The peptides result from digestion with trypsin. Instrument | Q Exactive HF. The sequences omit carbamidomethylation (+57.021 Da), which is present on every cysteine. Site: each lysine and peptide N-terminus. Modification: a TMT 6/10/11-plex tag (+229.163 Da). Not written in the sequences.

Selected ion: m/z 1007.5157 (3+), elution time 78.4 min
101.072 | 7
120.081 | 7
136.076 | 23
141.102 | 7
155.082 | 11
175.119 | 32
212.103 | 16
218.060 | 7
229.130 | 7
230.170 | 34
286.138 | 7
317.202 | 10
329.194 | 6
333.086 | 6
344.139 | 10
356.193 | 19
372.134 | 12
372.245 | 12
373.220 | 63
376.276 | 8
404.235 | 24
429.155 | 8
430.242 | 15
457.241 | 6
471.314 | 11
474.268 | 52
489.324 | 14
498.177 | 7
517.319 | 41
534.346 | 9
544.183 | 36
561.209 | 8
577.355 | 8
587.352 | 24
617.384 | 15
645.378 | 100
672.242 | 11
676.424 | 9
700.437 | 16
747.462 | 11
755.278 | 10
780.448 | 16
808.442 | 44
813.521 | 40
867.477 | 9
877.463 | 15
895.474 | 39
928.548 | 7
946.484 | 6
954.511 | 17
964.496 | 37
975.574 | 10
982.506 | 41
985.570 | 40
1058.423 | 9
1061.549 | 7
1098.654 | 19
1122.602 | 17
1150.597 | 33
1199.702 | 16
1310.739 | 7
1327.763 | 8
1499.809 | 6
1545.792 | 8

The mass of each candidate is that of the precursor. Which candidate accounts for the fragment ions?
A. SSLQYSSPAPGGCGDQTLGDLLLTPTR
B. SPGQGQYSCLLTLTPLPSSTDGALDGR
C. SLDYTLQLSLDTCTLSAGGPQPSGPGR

Selected: A, SSLQYSSPAPGGCGDQTLGDLLLTPTR. Matched b and y ion counts: 20 for A, 2 for B and 3 for C.

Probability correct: 99%
Peaks accounted for:
- immonium Q, 101.07
- immonium Y, 136.08
- internal PG, 155.08
- y1, 175.12
- internal PGG, 212.10
- internal GC, 218.06
- intact tag, 230.17
- internal LGD, 286.14
- b1, 317.20
- internal CGD, 333.09
- y3-NH3, 356.19
- internal PGGC, 372.13
- y3, 373.22
- b2, 404.24
- internal PGGCG, 429.16
- y4-NH3, 457.24
- y4, 474.27
- a3, 489.32
- b3, 517.32
- internal PGGCGD, 544.18
- y5, 587.35
- a4, 617.38
- b4, 645.38
- y6, 700.44
- a5, 780.45
- b5, 808.44
- y7, 813.52
- a6, 867.48
- b6-H2O, 877.46
- b6, 895.47
- y8, 928.55
- a7, 954.51
- b7-H2O, 964.50
- b7, 982.51
- y9, 985.57
- b8-H2O, 1061.55
- y10, 1098.65
- a9, 1122.60
- b9, 1150.60
- y11, 1199.70
- y12-NH3, 1310.74
- y12, 1327.76
- y14, 1499.81